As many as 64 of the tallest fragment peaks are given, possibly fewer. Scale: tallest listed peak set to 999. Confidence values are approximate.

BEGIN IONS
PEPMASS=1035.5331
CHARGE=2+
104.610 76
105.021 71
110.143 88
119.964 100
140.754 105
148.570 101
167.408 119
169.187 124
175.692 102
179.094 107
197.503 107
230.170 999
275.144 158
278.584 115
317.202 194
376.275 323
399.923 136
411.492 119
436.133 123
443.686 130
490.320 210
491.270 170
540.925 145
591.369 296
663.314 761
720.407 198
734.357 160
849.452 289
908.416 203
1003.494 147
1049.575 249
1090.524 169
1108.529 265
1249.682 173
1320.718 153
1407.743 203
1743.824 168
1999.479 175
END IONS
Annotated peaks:
230.17 → intact tag
317.20 → b1
376.28 → y1
490.32 → y2
491.27 → b3
591.37 → y3
663.31 → b5
720.41 → y4
734.36 → b6
849.45 → y5
908.42 → b8
1003.49 → b9-H2O
1049.58 → y7
1090.52 → b10-H2O
1108.53 → b10
1249.68 → y9
1407.74 → y11
ID: [TMT6plex]-SSSGDASSLSIEETNK[TMT6plex]
Estimated confidence: confident
Could also be: nothing close
Monoisotopic mass: 2069.0530 Da | Intensity explained: 67% | Source protein: Spliceosome associated factor 1, recruiter of U4/U6.U5 tri-snRNP (SART1, A0A8C0SMP6) | Location: 110-125 | Measured neutral mass: 2069.052 Da | Order not fixed by the main ion series: G4-D5

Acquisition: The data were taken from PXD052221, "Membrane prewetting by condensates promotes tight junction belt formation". Organism(s): Canis lupus familiaris. Experimental condition: strain: MDCK-II. The enzyme used for digestion was trypsin. The instrument used was Orbitrap Fusion Lumos.